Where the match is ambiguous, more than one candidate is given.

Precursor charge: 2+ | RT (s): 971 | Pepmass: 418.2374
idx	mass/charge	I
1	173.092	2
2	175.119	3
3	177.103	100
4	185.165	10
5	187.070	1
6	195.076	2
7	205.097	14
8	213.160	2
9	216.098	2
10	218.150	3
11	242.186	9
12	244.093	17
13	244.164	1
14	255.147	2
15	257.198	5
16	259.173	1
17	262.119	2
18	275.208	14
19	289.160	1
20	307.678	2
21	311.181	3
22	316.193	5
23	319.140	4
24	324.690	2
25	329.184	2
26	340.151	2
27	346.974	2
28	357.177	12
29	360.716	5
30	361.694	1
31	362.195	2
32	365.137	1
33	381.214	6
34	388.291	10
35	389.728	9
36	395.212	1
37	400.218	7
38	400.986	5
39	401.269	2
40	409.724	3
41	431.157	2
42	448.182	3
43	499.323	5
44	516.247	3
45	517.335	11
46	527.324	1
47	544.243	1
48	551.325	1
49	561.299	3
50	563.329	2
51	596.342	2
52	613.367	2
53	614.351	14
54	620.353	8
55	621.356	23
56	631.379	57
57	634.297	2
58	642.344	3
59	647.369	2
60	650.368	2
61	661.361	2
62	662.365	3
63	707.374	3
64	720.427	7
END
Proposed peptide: GFNELKK (confidence 99%)
Mods: none
Molecular formula: C38H62N10O11
Explained intensity: 71%
Cleavages seen: 5 of 6
Protein: Threonine synthase (thrC1, O66864)
Protein's organism: Aquifex aeolicus
Stretches of unproven order: none
Peak labels: y2 = 275.208 | y3 = 388.291 | y4 = 517.335 | y4^2 = 259.173 | y5 = 631.379 | y5^2 = 316.193 | y6^2 = 389.728 | b2 = 205.097 | b3 = 319.140 | b4 = 448.182 | y2-H2O = 257.198 | y4-H2O = 499.323 | y5-H2O = 613.367 | y5-NH3 = 614.351 | y5-NH3^2 = 307.678 | y6-NH3^2 = 381.214 | b4-NH3 = 431.157 | b5-NH3 = 544.243 | a2 = 177.103 | parent-NH3^2 = 409.724 | NE-CO internal = 216.098 | LK internal = 242.186 | NE internal = 244.093 | FN internal = 262.119 | NEL internal = 357.177

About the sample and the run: The sample derives from Aquifex aeolicus. Sample conditions: strain: VF5; material: cells; medium: SME mineral medium with thiosulfate under H2/CO2; time: late exponential phase; extract: total protein extract (5% SDS), S-Trap digestion. The enzyme used for digestion was trypsin. Note that the data were acquired on Q Exactive with HCD fragmentation.